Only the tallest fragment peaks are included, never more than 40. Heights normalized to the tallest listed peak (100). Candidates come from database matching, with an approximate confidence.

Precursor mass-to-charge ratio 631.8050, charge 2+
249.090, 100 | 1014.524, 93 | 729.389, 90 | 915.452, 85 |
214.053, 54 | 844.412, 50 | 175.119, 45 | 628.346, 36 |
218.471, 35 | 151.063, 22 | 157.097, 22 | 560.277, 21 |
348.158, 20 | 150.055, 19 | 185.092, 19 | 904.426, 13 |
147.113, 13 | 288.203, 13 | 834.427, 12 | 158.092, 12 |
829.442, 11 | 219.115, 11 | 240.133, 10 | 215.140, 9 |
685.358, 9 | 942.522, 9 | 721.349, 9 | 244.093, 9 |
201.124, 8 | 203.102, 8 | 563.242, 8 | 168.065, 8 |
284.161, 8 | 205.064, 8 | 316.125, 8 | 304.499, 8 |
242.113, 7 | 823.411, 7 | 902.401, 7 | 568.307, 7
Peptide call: TM(+15.99)VADTPENLR
Chance of being right: 99%
Monoisotopic mass: 1261.5973 Da
Mass error: -1.4 ppm
Explained intensity: 61%
Bond coverage: 7 of 10
Source protein: LIM and SH3 domain protein 1 (LASP1, Q14847)
Position in protein: 63-73
Cleavage: one end was not made by the enzyme
Interpreted peaks: 158.092 (y1-NH3), 175.119 (y1), 185.092 (b2-CH4SO), 244.093 (internal EN), 249.090 (b2), 284.161 (b3-CH4SO), 288.203 (y2), 348.158 (b3), 628.346 (y5), 729.389 (y6), 844.412 (y7), 915.452 (y8), 1014.524 (y9)

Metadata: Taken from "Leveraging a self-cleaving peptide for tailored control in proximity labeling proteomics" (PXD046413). Sample from Homo sapiens. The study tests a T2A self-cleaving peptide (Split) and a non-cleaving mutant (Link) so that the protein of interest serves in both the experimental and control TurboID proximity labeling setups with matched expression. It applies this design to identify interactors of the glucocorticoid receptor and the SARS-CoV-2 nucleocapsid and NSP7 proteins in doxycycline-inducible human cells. Sample details: material: cells; extract: streptavidin pull-down of biotinylated proteins. Proteins were digested with trypsin. Recorded on Q Exactive HF. Fragment peaks have been charge-reduced to 1+ wherever their charge could be determined.